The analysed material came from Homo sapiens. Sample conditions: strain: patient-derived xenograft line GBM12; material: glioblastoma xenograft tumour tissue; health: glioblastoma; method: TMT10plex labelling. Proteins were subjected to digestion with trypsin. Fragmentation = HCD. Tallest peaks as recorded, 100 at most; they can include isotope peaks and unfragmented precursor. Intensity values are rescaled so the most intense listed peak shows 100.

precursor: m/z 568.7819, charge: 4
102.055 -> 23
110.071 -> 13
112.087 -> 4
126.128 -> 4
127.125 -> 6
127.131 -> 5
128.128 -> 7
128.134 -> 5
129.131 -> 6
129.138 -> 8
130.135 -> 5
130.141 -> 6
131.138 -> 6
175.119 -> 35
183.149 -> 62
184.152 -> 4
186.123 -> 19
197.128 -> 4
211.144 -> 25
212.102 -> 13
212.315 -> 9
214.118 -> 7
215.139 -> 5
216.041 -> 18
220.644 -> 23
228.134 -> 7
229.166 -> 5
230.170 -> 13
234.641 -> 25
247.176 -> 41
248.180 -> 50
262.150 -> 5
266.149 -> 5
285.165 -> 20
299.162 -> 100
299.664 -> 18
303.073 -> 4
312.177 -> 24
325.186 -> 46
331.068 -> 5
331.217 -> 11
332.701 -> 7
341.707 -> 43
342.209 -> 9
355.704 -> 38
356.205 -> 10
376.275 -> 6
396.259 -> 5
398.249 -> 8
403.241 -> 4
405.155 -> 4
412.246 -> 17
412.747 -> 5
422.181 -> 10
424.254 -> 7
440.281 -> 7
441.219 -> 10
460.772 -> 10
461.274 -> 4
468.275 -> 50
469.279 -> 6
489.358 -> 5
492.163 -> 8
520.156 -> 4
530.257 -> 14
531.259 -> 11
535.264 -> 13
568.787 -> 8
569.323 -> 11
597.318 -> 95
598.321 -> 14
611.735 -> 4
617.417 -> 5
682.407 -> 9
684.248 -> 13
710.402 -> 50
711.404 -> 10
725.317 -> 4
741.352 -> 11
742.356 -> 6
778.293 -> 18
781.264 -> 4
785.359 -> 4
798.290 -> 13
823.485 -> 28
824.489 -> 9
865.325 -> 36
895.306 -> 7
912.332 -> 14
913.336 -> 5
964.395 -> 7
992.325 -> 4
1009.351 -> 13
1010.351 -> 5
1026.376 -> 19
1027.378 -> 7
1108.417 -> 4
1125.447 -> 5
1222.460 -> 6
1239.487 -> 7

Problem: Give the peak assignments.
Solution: 175.119 y1 +R, 312.177 y2 +H, 441.219 y3 +E, 684.248 y4 +Y[Phospho], 798.290 y5 +N, 912.332 y6 +N, 1026.376 y7 +N, 1125.447 y8 +V, 1239.487 y9 +N, 725.317 y11++ +PI, 331.217 b1 +[TMT6plex]-T, 468.275 b2 +H, 234.641 b2++, 597.318 b3 +E, 299.162 b3++, 710.402 b4 +I, 355.704 b4++, 823.485 b5 +I, 412.246 b5++, 460.772 b6++ +P, 781.264 y5-NH3, 895.306 y6-NH3, 1009.351 y7-NH3, 1108.417 y8-NH3, 1222.460 y9-NH3, 611.735 y9-NH3++, 403.241 b5-H2O++, 440.281 a2, 682.407 a4, 183.149 internal-IP-CO, 186.123 internal-NV-CO, 211.144 internal-IP, 214.118 internal-NV, 228.134 internal-IN, 325.186 internal-PIN, 424.254 internal-PINV, 102.055 Imm-E, 110.071 Imm-H, 112.087 Imm-R-NH3, 216.041 Imm-Y(ph), 230.170 cleaved tag, 126.128 reporter ion, 127.125 reporter ion, 127.131 reporter ion, 128.128 reporter ion, 128.134 reporter ion, 129.131 reporter ion, 129.138 reporter ion, 130.135 reporter ion, 130.141 reporter ion, 131.138 reporter ion, 184.152 internal-IP-CO isotope, 299.664 b3++ isotope, 356.205 b4++ isotope, 412.747 b5++ isotope, 461.274 b6++ isotope, 469.279 b2 isotope, 598.321 b3 isotope, 711.404 b4 isotope, 824.489 b5 isotope, 913.336 y6 isotope, 1010.351 y7-NH3 isotope, 1027.378 y7 isotope

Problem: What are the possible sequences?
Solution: [TMT6plex]-THEIIPINVNNNY[Phospho]EHR
Match confidence: 99%

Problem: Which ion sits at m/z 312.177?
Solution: Peak m/z 312.177 -> y2: the last 2 residues (HR), charge 1+.

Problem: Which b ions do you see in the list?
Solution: b1, b2, b3, b4, b5 and b6.

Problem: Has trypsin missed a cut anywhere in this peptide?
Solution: No, none.